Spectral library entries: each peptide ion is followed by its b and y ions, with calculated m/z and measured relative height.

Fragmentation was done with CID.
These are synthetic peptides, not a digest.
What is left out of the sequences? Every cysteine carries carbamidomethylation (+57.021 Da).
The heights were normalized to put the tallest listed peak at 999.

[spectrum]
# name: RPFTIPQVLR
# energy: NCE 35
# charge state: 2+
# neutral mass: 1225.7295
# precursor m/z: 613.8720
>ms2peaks
175.119  79 = y1
254.161  27 = b2
288.203  36 = y2
306.695  10 = y5²⁺
308.184  13 = b5²⁺
363.237  9 = y6²⁺
387.271  49 = y3
401.230  33 = b3
420.740  41 = b7²⁺
470.274  98 = b8²⁺
487.295  5 = y8²⁺
502.277  80 = b4
515.330  26 = y4
526.816  93 = b9²⁺
535.821  101 = y9²⁺
615.361  22 = b5
712.414  22 = b6
725.467  119 = y6
826.515  223 = y7
840.473  259 = b7
939.541  313 = b8
973.583  128 = y8
1052.625  457 = b9
1070.636  999 = y9

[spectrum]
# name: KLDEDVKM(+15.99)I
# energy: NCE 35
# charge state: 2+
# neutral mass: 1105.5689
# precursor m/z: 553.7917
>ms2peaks
242.186  40 = b2
279.137  303 = y2
311.167  5 = y5²⁺
357.213  141 = b3
407.232  136 = y3
433.202  2 = y7²⁺
486.256  52 = b4
488.244  208 = b8²⁺
489.744  26 = y8²⁺
506.301  360 = y4
601.283  461 = b5
621.328  67 = y5
700.351  250 = b6
750.370  118 = y6
828.446  999 = b7
865.397  230 = y7
975.482  5 = b8
978.481  204 = y8

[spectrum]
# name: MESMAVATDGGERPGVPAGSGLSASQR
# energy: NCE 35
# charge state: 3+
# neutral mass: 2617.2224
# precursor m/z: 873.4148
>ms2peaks
261.090  14 = b2
274.643  4 = y5²⁺
303.178  49 = y2
331.185  9 = y6²⁺
348.122  8 = b3
390.210  19 = y3
403.212  27 = y8²⁺
461.247  60 = y4
467.241  90 = y10²⁺
479.163  24 = b4
515.767  228 = y11²⁺
548.279  86 = y5
550.200  119 = b5
565.302  83 = y12²⁺
642.339  229 = y14²⁺
649.268  126 = b6
661.363  24 = y6
668.287  63 = b13²⁺
716.813  80 = b14²⁺
718.384  62 = y7
720.305  357 = b7
720.389  357 = y15²⁺
745.324  58 = b15²⁺
794.858  266 = b16²⁺
805.416  153 = y8
813.421  149 = y17²⁺
821.353  37 = b8
841.932  547 = y18²⁺
843.385  172 = b17²⁺
862.438  251 = y9
899.446  235 = y19²⁺
933.475  88 = y10
936.380  145 = b9
949.969  494 = y20²⁺
950.930  59 = b20²⁺
979.441  56 = b21²⁺
985.488  999 = y21²⁺
993.402  96 = b10
1030.528  458 = y11
1035.022  454 = y22²⁺
1050.423  67 = b11
1070.541  517 = y23²⁺
1115.017  82 = b24²⁺
1129.596  47 = y12
1136.061  151 = y24²⁺
1158.533  40 = b25²⁺
1179.466  348 = b12
1179.577  348 = y25²⁺
1186.617  57 = y13
1244.098  54 = y26²⁺
1283.670  112 = y14
1335.567  156 = b13
1432.620  5 = b14
1439.771  51 = y15
1588.709  92 = b16
1625.835  19 = y17

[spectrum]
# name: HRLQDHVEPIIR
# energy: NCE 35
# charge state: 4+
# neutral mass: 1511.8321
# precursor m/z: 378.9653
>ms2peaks
136.422  4 = b3³⁺
147.587  18 = b2²⁺
175.119  56 = y1
179.108  2 = b4³⁺
201.147  21 = y3²⁺
204.129  1 = b3²⁺
217.450  18 = b5³⁺
249.674  492 = y4²⁺
263.137  19 = b6³⁺
288.203  120 = y2
288.508  120 = y7³⁺
294.167  22 = b2
296.160  52 = b7³⁺
314.195  15 = y5²⁺
325.672  19 = b5²⁺
339.174  999 = b8³⁺
363.729  46 = y6²⁺
369.537  85 = y9³⁺
371.525  73 = b9³⁺
394.202  420 = b6²⁺
401.287  47 = y3
407.231  22 = y10³⁺
407.251  22 = b3
409.219  3 = b10³⁺
432.259  9 = y7²⁺
443.736  135 = b7²⁺
459.265  22 = y11³⁺
489.772  21 = y8²⁺
498.340  581 = y4
508.257  368 = b8²⁺
535.310  3 = b4
556.783  17 = b9²⁺
610.343  14 = y10²⁺
613.325  12 = b10²⁺
627.382  33 = y5
650.337  31 = b5
688.394  3 = y11²⁺
726.451  2 = y6
787.396  5 = b6
886.464  1 = b7

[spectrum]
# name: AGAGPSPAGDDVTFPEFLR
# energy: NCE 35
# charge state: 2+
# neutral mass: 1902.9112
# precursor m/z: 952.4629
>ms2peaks
288.203  21 = y2
354.177  4 = b5
435.271  62 = y3
441.209  56 = b6
538.262  17 = b7
562.293  5 = y9²⁺
564.314  26 = y4
609.299  54 = b8
648.317  35 = y11²⁺
661.367  999 = y5
666.321  21 = b9
732.362  212 = y13²⁺
781.348  95 = b10
808.435  252 = y6
824.404  360 = y15²⁺
852.915  457 = y16²⁺
888.434  266 = y17²⁺
896.374  100 = b11
909.483  321 = y7
916.944  71 = y18²⁺
995.443  92 = b12
1008.551  127 = y8
1096.491  80 = b13
1123.578  131 = y9
1238.605  64 = y10
1243.559  340 = b14
1295.627  221 = y11
1340.612  12 = b15
1366.664  42 = y12
1463.717  356 = y13
1469.654  26 = b16
1550.749  20 = y14
1616.723  22 = b17
1647.801  27 = y15
1704.823  2 = y16
1729.807  33 = b18
1775.860  2 = y17
1832.881  1 = y18

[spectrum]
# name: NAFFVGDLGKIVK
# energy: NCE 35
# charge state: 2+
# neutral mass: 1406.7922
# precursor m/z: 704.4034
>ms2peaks
246.181  42 = y2
329.237  1 = y6²⁺
333.156  461 = b3
359.265  68 = y3
386.750  2 = y7²⁺
415.261  14 = y8²⁺
464.795  39 = y9²⁺
480.224  210 = b4
487.360  29 = y4
525.274  23 = b10²⁺
538.329  125 = y10²⁺
544.382  110 = y5
579.293  127 = b5
581.816  15 = b11²⁺
611.863  719 = y11²⁺
631.351  6 = b12²⁺
636.314  17 = b6
647.382  134 = y12²⁺
657.466  333 = y6
751.341  85 = b7
772.493  104 = y7
829.514  999 = y8
864.425  54 = b8
921.446  22 = b9
928.583  692 = y9
1049.542  80 = b10
1075.651  676 = y10
1162.625  161 = b11
1222.719  129 = y11
1261.694  163 = b12
1293.757  2 = y12

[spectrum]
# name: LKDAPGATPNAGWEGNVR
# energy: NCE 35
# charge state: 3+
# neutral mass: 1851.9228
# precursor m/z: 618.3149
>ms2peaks
175.119  10 = y1
179.110  3 = b3²⁺
194.619  1 = y3²⁺
223.130  5 = y4²⁺
242.186  44 = b2
263.155  11 = b5²⁺
274.187  21 = y2
287.651  9 = y5²⁺
327.184  38 = b7²⁺
357.213  50 = b3
377.708  25 = b8²⁺
380.690  121 = y6²⁺
388.230  45 = y3
409.201  11 = y7²⁺
426.235  42 = b9²⁺
428.250  151 = b4
444.720  79 = y8²⁺
445.252  470 = y4
483.256  87 = b10²⁺
518.775  140 = b11²⁺
525.303  74 = b5
547.285  120 = b12²⁺
550.268  999 = y10²⁺
574.294  608 = y5
582.325  239 = b6
600.791  878 = y11²⁺
636.310  45 = y12²⁺
640.325  145 = b13²⁺
653.362  258 = b7
664.821  57 = y13²⁺
704.846  269 = b14²⁺
713.347  597 = y14²⁺
733.357  38 = b15²⁺
748.866  148 = y15²⁺
754.409  362 = b8
760.374  233 = y6
790.379  76 = b16²⁺
806.379  99 = y16²⁺
817.395  323 = y7
839.913  60 = b17²⁺
851.462  21 = b9
870.427  64 = y17²⁺
888.432  75 = y8
965.505  59 = b10
1002.475  33 = y9
1036.542  41 = b11
1093.564  50 = b12
1099.528  42 = y10
1200.576  2 = y11
1279.643  6 = b13
1328.634  1 = y13

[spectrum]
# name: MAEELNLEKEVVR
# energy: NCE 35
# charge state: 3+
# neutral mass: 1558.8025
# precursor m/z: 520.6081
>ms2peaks
175.119  59 = y1
187.132  9 = y3²⁺
203.085  76 = b2
274.187  19 = y2
315.700  13 = y5²⁺
332.127  21 = b3
373.256  13 = y3
380.222  4 = y6²⁺
436.764  10 = y7²⁺
461.170  18 = b4
493.785  43 = y8²⁺
502.298  88 = y4
529.763  7 = b9²⁺
550.327  89 = y9²⁺
574.254  11 = b5
594.284  3 = b10²⁺
614.848  101 = y10²⁺
630.393  11 = y5
643.818  6 = b11²⁺
679.370  999 = y11²⁺
688.297  6 = b6
693.353  10 = b12²⁺
714.888  774 = y12²⁺
759.436  4 = y6
801.381  3 = b7
872.520  1 = y7
930.424  4 = b8
986.563  1 = y8
1058.519  2 = b9
1187.561  1 = b10